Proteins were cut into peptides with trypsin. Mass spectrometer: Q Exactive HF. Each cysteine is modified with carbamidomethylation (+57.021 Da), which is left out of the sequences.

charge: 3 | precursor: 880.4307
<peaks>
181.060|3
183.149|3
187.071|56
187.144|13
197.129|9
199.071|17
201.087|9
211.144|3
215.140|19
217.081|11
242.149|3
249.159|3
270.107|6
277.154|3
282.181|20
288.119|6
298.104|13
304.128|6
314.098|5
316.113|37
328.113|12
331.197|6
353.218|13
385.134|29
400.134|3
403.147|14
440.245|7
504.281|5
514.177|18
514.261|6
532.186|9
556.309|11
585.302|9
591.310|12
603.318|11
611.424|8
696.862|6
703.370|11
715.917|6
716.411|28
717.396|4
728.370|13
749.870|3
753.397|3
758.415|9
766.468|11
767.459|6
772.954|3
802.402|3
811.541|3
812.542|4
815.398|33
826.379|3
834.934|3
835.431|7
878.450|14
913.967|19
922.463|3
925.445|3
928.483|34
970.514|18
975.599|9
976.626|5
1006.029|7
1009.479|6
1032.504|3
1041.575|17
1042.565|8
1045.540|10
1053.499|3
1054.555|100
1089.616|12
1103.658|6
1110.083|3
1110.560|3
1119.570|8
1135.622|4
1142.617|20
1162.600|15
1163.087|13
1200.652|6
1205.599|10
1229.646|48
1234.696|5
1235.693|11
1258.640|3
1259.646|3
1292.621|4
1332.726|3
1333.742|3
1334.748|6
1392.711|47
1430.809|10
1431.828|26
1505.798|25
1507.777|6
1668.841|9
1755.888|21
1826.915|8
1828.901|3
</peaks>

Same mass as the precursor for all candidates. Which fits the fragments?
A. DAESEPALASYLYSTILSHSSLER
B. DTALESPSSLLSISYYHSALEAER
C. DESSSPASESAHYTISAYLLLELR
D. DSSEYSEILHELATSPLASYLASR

A, peptide DAESEPALASYLYSTILSHSSLER.

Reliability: confident, 99%
Fragment annotation: 504.281 (y4) | 591.310 (y5) | 728.370 (y6) | 815.398 (y7) | 928.483 (y8) | 1041.575 (y9) | 1142.617 (y10) | 1229.646 (y11) | 1392.711 (y12) | 696.862 (y12++) | 1505.798 (y13) | 753.397 (y13++) | 1668.841 (y14) | 834.934 (y14++) | 1755.888 (y15) | 878.450 (y15++) | 1826.915 (y16) | 913.967 (y16++) | 970.514 (y17++) | 1006.029 (y18++) | 1054.555 (y19++) | 1162.600 (y21++) | 187.071 (b2) | 316.113 (b3) | 403.147 (b4) | 532.186 (b5) | 1045.540 (y19-H2O++) | 1110.083 (y20-H2O++) | 1110.560 (y20-NH3++) | 298.104 (b3-H2O) | 385.134 (b4-H2O) | 514.177 (b5-H2O) | 288.119 (a3) | 187.144 (internal TI-CO) | 197.129 (internal TI-H2O) | 199.071 (internal ES-H2O) | 201.087 (internal AE) | 215.140 (internal TI) | 217.081 (internal ES) | 249.159 (internal YL-CO) | 277.154 (internal YL) | 282.181 (internal PAL) | 353.218 (internal PALA) | 603.318 (internal PALASY)